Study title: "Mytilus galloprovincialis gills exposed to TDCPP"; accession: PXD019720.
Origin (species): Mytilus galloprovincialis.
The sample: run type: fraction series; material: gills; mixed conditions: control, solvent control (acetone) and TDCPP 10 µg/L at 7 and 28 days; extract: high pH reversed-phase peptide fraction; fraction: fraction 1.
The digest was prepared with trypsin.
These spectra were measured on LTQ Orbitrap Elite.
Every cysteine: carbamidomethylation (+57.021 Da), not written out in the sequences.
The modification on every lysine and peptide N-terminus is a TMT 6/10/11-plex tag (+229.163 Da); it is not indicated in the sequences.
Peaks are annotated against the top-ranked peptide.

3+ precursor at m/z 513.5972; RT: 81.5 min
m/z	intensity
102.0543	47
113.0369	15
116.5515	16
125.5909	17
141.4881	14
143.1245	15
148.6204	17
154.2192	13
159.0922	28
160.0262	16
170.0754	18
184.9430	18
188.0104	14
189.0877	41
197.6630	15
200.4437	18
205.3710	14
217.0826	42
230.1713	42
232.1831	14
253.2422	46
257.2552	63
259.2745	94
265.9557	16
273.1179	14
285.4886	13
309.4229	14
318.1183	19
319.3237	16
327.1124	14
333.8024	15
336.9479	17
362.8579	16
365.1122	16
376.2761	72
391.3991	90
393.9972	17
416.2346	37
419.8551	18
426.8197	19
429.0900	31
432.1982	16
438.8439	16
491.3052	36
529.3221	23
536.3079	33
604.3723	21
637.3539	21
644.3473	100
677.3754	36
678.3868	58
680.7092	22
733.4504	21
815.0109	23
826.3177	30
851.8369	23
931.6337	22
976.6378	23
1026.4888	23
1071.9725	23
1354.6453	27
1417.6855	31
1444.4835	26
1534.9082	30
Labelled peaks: 376.2761 [y1 +K], 536.3079 [y2 +C], 637.3539 [y3 +T], 416.2346 [b2 +AD], 529.3221 [b3 +L], 644.3473 [b4 +D], 102.0543 [E immonium], 230.1713 [cleaved tag]
Best match: ADLDEETCK
Confidence: 99%
Alternatives: none close
Theoretical neutral mass: 1537.7700 Da | Precursor error: -0.1 ppm | Organism: Mytilus galloprovincialis | Measured neutral mass: 1537.770 Da